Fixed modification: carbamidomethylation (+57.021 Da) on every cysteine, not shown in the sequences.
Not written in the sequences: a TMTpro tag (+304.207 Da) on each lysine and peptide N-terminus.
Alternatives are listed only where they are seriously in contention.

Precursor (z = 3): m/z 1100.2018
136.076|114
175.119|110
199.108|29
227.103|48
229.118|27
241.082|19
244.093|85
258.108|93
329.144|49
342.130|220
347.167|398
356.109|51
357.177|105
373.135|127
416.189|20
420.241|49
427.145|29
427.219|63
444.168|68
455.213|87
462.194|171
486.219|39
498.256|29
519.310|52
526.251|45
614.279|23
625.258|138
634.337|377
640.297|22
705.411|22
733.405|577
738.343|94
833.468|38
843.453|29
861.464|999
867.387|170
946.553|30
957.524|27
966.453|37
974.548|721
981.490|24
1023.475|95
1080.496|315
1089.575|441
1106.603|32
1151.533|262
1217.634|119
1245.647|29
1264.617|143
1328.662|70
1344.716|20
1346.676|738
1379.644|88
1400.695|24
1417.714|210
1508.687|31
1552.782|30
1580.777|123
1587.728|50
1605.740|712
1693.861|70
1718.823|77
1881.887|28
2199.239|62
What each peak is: 136.076: immonium Y, 175.119: y(1), 199.108: int. PE-28, 227.103: int. PE, 229.118: int. ID, 244.093: int. DQ, 258.108: int. QE, 329.144: int. QEA, 342.130: int. PED, 347.167: y(3), 357.177: int. QID, 373.135: int. DQE, 420.241: b(1), 455.213: int. LPED, 462.194: y(4), 486.219: int. IDQE, 519.310: b(2), 526.251: int. PEDIA, 625.258: y(5), 634.337: b(3), 705.411: a(4), 733.405: b(4), 738.343: y(6), 833.468: a(5), 843.453: b(5)-18, 861.464: b(5), 867.387: y(7), 946.553: a(6), 957.524: b(6)-17, 966.453: y(8), 974.548: b(6), 1023.475: y(9), 1080.496: y(10), 1089.575: b(7), 1151.533: y(11), 1217.634: b(8), 1264.617: y(12), 1328.662: b(9)-18, 1346.676: b(9), 1379.644: y(13), 1400.695: b(10)-17, 1417.714: b(10), 1508.687: y(14), 1552.782: a(11), 1580.777: b(11), 1587.728: y(15)-18, 1605.740: y(15), 1693.861: b(12), 1718.823: y(16), 1881.887: y(17)
Sequences that fit:
1) DVDVQIDQEAYLPEDIAGGVEIYN[Deamidated]GDR (0.99)
Modifications: deamidation on N24; Mass error: -0.4 ppm; Bonds covered: 25 of 26; Order not fixed by the main ion series: G25-D26

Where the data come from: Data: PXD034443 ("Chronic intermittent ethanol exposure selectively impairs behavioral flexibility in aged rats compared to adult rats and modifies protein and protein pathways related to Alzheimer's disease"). In terms of species, the sample is from Rattus norvegicus. Digest: trypsin. Run on Q Exactive HF.